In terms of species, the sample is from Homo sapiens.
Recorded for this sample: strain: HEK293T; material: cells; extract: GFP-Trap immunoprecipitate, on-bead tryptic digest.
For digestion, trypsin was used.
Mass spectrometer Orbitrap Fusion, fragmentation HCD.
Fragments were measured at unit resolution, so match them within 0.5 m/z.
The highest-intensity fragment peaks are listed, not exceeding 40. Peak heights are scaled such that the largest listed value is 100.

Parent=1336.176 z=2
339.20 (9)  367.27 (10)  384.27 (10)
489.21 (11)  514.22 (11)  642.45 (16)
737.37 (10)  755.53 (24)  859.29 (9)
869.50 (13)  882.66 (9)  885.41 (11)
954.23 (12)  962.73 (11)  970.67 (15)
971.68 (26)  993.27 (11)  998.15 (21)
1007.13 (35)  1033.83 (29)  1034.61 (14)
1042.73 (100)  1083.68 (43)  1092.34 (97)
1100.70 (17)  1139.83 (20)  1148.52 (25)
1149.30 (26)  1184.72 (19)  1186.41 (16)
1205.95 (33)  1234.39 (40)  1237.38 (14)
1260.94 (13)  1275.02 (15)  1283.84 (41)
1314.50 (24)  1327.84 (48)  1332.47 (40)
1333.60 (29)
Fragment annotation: y5 (489.21); y23^2 (1237.38); b5 (514.22); b6 (642.45); b7 (755.53); b8 (869.50); b9 (970.67); b10 (1083.68); b17^2 (971.68); b18^2 (1007.13); b19^2 (1042.73); b20^2 (1092.34); b22^2 (1205.95); b23^2 (1234.39); b24^2 (1283.84); y12-18 (1184.72); b4-18 (367.27); b7-18 (737.37)
Shortlist:
1) TPGEEKINTLKEENTQEAAVLNGVS (prob. 0.99)
PTMs: none; Chemical formula: C112H187N31O44; Calculated monoisotopic mass: 2670.3348 Da; Explained intensity: 57%; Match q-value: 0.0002; Protein match: RNA-binding protein FXR1 (FXR1, P51114); Location: 597-621; Species: Homo sapiens; Precursor neutral mass: 2670.337 Da; Stretches of unproven order: T1-P2, G3-E5, K11-E17, L21-N22